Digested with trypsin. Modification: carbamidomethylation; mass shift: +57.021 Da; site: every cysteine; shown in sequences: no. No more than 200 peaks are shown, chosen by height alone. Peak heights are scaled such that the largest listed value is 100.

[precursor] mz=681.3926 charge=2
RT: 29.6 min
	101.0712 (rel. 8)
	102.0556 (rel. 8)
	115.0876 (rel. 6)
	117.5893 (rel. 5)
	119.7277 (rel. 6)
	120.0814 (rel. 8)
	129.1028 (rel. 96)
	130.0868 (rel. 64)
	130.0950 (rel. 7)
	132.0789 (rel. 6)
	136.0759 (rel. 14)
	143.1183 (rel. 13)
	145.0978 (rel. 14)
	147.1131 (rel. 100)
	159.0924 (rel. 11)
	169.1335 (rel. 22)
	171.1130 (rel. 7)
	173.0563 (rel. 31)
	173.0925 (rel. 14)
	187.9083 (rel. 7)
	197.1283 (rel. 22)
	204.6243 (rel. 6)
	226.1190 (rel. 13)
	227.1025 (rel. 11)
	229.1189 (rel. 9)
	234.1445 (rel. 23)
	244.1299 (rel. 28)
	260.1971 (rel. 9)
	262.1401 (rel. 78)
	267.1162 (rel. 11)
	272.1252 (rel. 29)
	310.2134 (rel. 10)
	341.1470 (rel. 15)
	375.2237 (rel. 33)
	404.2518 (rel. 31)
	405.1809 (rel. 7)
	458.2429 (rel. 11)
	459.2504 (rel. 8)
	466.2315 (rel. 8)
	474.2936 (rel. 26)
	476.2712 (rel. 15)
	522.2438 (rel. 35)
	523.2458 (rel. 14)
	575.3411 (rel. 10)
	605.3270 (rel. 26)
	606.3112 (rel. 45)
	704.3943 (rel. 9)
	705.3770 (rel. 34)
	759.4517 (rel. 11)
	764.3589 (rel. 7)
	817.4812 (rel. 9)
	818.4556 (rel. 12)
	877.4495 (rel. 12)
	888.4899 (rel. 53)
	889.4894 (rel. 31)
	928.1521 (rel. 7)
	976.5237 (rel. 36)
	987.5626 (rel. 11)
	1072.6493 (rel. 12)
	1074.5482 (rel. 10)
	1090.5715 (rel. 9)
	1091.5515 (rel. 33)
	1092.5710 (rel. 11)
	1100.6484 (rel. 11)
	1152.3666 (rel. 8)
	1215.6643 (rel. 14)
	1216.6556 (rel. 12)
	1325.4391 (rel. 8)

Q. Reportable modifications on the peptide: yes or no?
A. The answer is no.

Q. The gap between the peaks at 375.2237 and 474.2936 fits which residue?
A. Between the peaks lies a gap of 99.0699, matching valine (V), for which the residue mass is 99.0684.

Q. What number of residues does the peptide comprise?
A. 11 amino acid residues.

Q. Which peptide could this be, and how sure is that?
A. KRDIFVEVLDK
Certainty: very strong, 98%

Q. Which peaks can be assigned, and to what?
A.
102.0556: immonium E
120.0814: immonium F
129.1028: y1-H2O
130.0868: y1-NH3
147.1131: y1
244.1299: y2-H2O
262.1401: y2
375.2237: y3
474.2936: y4
759.4517: b6
888.4899: b7
889.4894: b7 M+1
987.5626: b8
1072.6493: a9
1100.6484: b9
1215.6643: b10

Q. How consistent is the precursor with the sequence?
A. Computed m/z 681.3930, giving -0.6 ppm error.

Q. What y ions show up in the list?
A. y1, y2, y3 and y4.